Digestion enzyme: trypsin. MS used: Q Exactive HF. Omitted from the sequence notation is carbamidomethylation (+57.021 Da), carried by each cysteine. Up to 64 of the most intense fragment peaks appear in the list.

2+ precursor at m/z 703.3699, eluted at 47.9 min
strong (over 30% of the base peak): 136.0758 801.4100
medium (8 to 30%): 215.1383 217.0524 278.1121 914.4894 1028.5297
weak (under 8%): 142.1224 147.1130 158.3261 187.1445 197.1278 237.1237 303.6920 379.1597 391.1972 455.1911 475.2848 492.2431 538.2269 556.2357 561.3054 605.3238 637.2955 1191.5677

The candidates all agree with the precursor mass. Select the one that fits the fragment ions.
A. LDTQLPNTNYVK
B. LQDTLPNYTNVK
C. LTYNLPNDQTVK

C.

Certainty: 99%
Fragment annotation: 136.0758 [imm. Y], 147.1130 [y1], 187.1445 [a2], 197.1278 [b2-18], 215.1383 [b2], 278.1121 [int. YN], 379.1597 [int. TYN], 391.1972 [int. YNL], 475.2848 [y4], 492.2431 [b4], 556.2357 [int. PNDQT], 605.3238 [b5], 801.4100 [y7], 914.4894 [y8], 1028.5297 [y9]